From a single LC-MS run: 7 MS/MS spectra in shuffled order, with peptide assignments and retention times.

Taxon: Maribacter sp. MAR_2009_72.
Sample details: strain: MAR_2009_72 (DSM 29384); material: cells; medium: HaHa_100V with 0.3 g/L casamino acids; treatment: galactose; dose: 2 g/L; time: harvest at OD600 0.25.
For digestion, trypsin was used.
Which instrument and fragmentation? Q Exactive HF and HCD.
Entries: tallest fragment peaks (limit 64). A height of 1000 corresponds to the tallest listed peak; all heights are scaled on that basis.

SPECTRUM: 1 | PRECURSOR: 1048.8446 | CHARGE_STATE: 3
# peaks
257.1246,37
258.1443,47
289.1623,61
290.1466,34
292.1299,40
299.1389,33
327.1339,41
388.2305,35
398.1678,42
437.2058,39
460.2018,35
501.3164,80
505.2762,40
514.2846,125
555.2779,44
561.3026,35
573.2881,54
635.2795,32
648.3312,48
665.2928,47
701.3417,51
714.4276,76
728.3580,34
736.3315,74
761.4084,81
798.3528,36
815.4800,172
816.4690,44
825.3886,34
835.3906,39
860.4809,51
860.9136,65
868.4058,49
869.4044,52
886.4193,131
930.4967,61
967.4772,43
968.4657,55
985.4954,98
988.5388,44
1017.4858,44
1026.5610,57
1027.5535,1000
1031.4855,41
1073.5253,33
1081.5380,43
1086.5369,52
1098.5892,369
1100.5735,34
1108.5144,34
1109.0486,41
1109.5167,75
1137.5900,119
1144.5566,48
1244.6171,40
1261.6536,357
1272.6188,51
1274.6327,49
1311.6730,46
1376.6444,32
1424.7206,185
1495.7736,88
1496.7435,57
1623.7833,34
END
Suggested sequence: SAVSDLQNAVTGSYQQAYYAPN[Deamidated]TGGVLVNR - secure
Ion assignments: 257.1246: QQ internal, 258.1443: b3, 289.1623: y2, 292.1299: YQ internal, 299.1389: YY-CO internal, 327.1339: YY internal, 388.2305: y3, 398.1678: AYY internal, 460.2018: b5, 501.3164: y4, 505.2762: y10-H2O 2+, 514.2846: y10 2+, 555.2779: b6-H2O, 573.2881: b6, 701.3417: b7, 714.4276: y7, 798.3528: b8-NH3, 815.4800: y8, 868.4058: b9-H2O, 869.4044: b9-NH3, 886.4193: b9, 930.4967: y9, 967.4772: b10-H2O, 968.4657: b10-NH3, 985.4954: b10, 1027.5535: y10, 1086.5369: b11, 1098.5892: y11, 1244.6171: y12-NH3, 1261.6536: y12, 1376.6444: b14-NH3, 1424.7206: y13, 1495.7736: y14, 1623.7833: y15
Retention time: 72.0 min

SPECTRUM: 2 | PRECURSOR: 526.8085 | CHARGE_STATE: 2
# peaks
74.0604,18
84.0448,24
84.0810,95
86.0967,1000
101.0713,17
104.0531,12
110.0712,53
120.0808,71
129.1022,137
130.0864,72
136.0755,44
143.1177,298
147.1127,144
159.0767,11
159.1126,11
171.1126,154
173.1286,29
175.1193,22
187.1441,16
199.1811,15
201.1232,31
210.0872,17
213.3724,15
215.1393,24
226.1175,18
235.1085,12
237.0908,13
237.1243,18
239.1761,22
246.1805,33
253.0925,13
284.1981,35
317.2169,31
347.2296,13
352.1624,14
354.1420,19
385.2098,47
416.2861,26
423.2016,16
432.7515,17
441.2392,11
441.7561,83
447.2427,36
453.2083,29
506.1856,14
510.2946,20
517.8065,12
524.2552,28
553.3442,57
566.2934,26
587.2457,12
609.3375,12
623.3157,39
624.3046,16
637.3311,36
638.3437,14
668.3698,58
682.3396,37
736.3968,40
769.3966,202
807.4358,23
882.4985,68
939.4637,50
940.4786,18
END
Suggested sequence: GLLTDHVAVK - secure
Ion assignments: 74.0604: imm(T), 84.0810: imm(K-NH3), 86.0967: imm(L/I), 110.0712: imm(H), 129.1022: y1-H2O, 130.0864: y1-NH3, 143.1177: a2, 147.1127: y1, 171.1126: b2, 187.1441: LT-CO internal, 215.1393: LT internal, 246.1805: y2, 253.0925: DH internal, 284.1981: b3, 317.2169: y3, 352.1624: DHV internal, 354.1420: TDH internal, 385.2098: y7 2+, 416.2861: y4, 432.7515: y8-H2O 2+, 441.7561: y8 2+, 453.2083: TDHV internal, 517.8065: p-H2O 2+, 553.3442: y5, 609.3375: a6, 637.3311: b6, 668.3698: y6, 736.3968: b7, 807.4358: b8, 882.4985: y8
Retention time: 40.2 min

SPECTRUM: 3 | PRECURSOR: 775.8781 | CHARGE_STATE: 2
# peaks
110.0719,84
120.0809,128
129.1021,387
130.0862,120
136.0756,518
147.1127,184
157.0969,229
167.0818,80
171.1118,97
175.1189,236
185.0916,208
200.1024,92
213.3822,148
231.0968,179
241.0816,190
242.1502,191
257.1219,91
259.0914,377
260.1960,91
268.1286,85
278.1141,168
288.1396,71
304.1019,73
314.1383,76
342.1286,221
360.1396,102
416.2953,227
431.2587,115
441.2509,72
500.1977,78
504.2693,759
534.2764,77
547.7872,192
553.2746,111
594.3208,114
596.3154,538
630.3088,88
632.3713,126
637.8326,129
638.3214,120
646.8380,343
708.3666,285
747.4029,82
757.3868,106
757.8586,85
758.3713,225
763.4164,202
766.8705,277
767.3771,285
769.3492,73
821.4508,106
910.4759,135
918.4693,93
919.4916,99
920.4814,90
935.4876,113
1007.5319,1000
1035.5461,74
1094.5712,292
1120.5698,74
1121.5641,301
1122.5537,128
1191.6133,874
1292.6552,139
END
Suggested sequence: EETPSPFMTDKLR - secure
Ion assignments: 120.0809: imm(F), 157.0969: PS-CO internal, 167.0818: PS-H2O internal, 175.1189: y1, 185.0916: PS internal, 231.0968: a2, 241.0816: b2-H2O, 259.0914: b2, 342.1286: b3-H2O, 360.1396: b3, 416.2953: y3, 504.2693: y8 2+, 547.7872: y9 2+, 596.3154: y10 2+, 632.3713: y5, 637.8326: y11-H2O 2+, 638.3214: y11-NH3 2+, 646.8380: y11 2+, 763.4164: y6, 766.8705: p-H2O 2+, 767.3771: p-NH3 2+, 910.4759: y7, 1007.5319: y8, 1094.5712: y9, 1191.6133: y10, 1292.6552: y11
Retention time: 46.1 min

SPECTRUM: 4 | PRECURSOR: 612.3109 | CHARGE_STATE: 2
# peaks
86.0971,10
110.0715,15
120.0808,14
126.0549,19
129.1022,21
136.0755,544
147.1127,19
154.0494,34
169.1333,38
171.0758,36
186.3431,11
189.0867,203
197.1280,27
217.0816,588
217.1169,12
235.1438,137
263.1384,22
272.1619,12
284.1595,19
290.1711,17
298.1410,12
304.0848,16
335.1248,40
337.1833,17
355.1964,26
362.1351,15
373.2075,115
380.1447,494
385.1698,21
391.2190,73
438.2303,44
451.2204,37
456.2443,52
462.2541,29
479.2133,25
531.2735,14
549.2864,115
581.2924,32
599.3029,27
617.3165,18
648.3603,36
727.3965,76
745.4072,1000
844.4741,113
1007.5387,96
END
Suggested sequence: SEYVPVSATE[Methyl]K - probable
Ion assignments: 129.1022: y1-H2O, 136.0755: imm(Y), 147.1127: y1, 169.1333: VP-CO internal, 189.0867: a2, 197.1280: VP internal, 217.0816: b2, 235.1438: YV-CO internal, 263.1384: YV internal, 272.1619: y2-H2O, 284.1595: PVS internal, 290.1711: y2, 355.1964: PVSA internal, 362.1351: b3-H2O, 373.2075: y7 2+, 380.1447: b3, 391.2190: y3, 451.2204: a4, 456.2443: PVSAT internal, 462.2541: y4, 479.2133: b4, 531.2735: y5-H2O, 549.2864: y5, 599.3029: PVSATE[Methyl] internal, 648.3603: y6, 727.3965: y7-H2O, 745.4072: y7, 844.4741: y8, 1007.5387: y9
Retention time: 33.8 min

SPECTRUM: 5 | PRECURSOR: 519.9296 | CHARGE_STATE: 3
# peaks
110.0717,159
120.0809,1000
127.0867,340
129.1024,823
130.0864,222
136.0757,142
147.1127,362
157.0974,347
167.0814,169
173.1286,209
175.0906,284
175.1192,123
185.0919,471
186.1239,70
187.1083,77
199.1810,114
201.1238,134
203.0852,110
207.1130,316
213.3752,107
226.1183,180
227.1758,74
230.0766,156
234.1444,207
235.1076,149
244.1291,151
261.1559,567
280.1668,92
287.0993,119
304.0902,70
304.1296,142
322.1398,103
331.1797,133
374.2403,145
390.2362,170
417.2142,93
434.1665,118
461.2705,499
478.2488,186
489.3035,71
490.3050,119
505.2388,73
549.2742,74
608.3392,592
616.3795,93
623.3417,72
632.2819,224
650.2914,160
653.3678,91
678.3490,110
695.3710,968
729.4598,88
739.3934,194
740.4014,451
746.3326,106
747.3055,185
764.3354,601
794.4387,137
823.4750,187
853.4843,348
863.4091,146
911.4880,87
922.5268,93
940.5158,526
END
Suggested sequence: KAMFGN[Deamidated]NVSFSINK - probable; or KAMFGNN[Deamidated]VSFSINK - outside chance
Localization is not certain.
Ion assignments under the best match: 120.0809: imm(F), 129.1024: y1-H2O, 130.0864: y1-NH3, 147.1127: y1, 173.1286: SI-CO internal, 175.0906: AM-CO internal, 187.1083: VS internal, 201.1238: SI internal, 203.0852: AM internal, 207.1130: SF-CO internal, 230.0766: N[Deamidated]N internal, 235.1076: SF internal, 244.1291: y2-NH3, 261.1559: y2, 287.0993: GN[Deamidated]N internal, 304.1296: SFS-H2O internal, 322.1398: SFS internal, 331.1797: b3, 374.2403: y3, 434.1665: FGN[Deamidated]N internal, 461.2705: y4, 478.2488: b4, 608.3392: y5, 632.2819: b6-H2O, 650.2914: b6, 678.3490: y6-NH3, 695.3710: y6, 746.3326: b7-H2O, 747.3055: b7-NH3, 764.3354: b7, 794.4387: y7, 863.4091: b8
Retention time: 50.5 min

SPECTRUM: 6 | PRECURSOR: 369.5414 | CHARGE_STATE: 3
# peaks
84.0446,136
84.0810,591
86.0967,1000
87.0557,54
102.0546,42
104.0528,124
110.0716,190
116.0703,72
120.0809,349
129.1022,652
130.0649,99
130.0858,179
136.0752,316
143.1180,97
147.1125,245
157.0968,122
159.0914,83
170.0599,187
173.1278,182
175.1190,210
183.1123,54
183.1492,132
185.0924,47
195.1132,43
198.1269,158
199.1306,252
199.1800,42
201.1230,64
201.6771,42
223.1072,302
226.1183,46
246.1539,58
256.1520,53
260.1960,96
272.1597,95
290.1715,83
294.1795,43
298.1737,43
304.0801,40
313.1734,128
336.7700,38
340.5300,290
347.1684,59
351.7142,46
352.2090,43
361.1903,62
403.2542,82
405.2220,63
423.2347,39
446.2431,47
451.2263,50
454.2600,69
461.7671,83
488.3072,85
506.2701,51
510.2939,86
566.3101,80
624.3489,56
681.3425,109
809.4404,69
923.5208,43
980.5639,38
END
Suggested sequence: SPLKDYLE[Methyl]K - probable
Ion assignments: 84.0810: imm(K-NH3), 86.0967: imm(L/I), 129.1022: y1-H2O, 130.0858: y1-NH3, 136.0752: imm(Y), 147.1125: y1, 157.0968: a2, 185.0924: b2, 272.1597: y2-H2O, 290.1715: y2, 298.1737: b3, 340.5300: y8 3+, 403.2542: y3, 405.2220: y6 2+, 461.7671: y7 2+, 510.2939: y8 2+, 566.3101: y4, 681.3425: y5, 809.4404: y6
Retention time: 37.4 min

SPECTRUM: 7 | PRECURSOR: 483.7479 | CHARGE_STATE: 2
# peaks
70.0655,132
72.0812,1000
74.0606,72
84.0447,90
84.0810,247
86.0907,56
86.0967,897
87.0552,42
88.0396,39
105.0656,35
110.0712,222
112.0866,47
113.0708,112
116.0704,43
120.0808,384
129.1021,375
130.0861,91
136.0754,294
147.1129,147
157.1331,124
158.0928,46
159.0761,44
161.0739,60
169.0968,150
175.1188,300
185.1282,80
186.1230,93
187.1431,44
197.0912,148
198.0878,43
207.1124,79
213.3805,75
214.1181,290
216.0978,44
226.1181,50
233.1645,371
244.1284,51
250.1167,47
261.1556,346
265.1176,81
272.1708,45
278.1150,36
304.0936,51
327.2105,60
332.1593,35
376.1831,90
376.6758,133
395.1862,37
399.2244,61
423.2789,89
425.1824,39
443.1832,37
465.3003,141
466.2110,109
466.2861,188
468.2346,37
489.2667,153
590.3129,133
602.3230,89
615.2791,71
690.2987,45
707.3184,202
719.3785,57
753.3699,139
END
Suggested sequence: VNYTLN[Deamidated]NK - probable
Ion assignments: 72.0812: imm(V), 74.0606: imm(T), 84.0810: imm(K-NH3), 86.0967: imm(L/I), 87.0552: imm(N), 129.1021: y1-H2O, 130.0861: y1-NH3, 136.0754: imm(Y), 147.1129: y1, 186.1230: a2, 197.0912: b2-NH3, 214.1181: b2, 244.1284: y2-NH3, 250.1167: NY-CO internal, 261.1556: y2, 265.1176: YT internal, 278.1150: NY internal, 376.1831: y3, 489.2667: y4, 590.3129: y5, 753.3699: y6
Retention time: 27.1 min